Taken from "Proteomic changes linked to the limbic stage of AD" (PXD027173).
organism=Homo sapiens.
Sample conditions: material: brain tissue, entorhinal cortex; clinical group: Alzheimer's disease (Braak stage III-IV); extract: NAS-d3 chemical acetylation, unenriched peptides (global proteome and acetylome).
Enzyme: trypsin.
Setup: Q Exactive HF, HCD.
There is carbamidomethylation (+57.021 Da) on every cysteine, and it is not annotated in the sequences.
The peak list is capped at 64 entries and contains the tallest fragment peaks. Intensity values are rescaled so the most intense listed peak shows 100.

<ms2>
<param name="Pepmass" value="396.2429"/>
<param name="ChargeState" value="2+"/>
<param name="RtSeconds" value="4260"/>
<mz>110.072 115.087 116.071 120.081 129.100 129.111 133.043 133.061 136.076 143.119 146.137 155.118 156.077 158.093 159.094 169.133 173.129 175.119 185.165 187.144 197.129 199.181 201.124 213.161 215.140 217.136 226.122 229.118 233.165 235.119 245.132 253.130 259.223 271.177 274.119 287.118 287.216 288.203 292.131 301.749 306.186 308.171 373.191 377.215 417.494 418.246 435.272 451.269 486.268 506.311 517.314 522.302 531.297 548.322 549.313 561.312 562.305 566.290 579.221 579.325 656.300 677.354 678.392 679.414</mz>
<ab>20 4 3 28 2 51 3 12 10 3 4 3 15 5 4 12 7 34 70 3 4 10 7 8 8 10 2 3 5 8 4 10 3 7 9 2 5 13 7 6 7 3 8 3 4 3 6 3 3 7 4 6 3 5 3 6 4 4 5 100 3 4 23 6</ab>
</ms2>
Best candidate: LVGSFIR
Match probability: 99%
Alternative assignments: none
PTMs: none
Elemental formula: C37H62N10O9
Mass error: +1.4 ppm
Explained intensity: 51%
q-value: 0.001
Measured neutral mass: 790.471 Da
Specificity: one end was not made by the enzyme
Stretches of unproven order: none
Peak assignments:
Imm-F: 120.081
y1-NH3: 158.093
y1: 175.119
a2: 185.165
b2: 213.161
y2-NH3: 271.177
int GSF-H2O: 274.119
y2: 288.203
int GSF: 292.131
y3-NH3: 418.246
y3: 435.272
b5-H2O: 486.268
y4: 522.302
y5-H2O: 561.312
y5-NH3: 562.305
y5: 579.325
y6: 678.392